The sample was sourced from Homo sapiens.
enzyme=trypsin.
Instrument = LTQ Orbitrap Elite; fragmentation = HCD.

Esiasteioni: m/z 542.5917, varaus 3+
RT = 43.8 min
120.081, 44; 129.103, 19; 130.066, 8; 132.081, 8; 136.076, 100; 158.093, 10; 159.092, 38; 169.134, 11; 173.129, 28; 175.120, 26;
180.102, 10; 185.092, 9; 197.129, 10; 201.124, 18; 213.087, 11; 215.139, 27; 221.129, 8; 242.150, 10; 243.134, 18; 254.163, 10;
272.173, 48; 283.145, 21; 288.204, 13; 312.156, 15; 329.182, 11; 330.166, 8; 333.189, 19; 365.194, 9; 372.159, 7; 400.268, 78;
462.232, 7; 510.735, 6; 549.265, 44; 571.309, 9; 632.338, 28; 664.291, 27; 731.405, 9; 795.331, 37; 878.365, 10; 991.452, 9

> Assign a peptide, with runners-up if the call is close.
IESIQLM(+15.99)MDSETGR, probability 98%

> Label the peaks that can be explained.
- 175.120: y1
- 333.189: y3
- 462.232: y4
- 549.265: y5
- 664.291: y6
- 795.331: y7
- 243.134: b2
- 330.166: b3
- 571.309: b5
- 158.093: y1-NH3
- 878.365: y8-CH4SO
- 991.452: y9-CH4SO
- 312.156: b3-H2O
- 215.139: a2
- 329.182: int. SIQ

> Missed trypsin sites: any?
The peptide contains none.